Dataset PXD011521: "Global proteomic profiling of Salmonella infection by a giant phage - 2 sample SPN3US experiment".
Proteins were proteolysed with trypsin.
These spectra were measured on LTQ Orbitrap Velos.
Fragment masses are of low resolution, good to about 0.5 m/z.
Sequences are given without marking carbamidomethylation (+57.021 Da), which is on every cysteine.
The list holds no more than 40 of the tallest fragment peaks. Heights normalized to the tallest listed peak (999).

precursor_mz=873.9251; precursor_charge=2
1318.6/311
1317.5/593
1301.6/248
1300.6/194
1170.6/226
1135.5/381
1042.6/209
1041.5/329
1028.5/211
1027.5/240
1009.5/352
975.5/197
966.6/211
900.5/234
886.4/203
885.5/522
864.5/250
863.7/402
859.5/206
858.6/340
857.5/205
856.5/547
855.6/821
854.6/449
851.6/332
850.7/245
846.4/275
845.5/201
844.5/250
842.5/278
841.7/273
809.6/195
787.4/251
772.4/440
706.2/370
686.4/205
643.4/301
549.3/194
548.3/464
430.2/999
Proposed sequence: AGLGM[+15.9949]MEGVLENVPSAR (98%)
Molecular formula: C72H123N21O25S2; Calculated monoisotopic mass: 1745.8440 Da; Precursor mass error: -4.8 ppm
Annotated peaks: y4 at 430.2 | y6 at 643.4 | b7 at 706.2 | y7 at 772.4 | y8 at 885.5 | y8 iso1 at 886.4 | b10 at 975.5 | y10 at 1041.5 | y10 iso1 at 1042.6 | y11 at 1170.6 | b13-17 at 1300.6 | y12 at 1301.6 | b13 at 1317.5 | b13 iso1 at 1318.6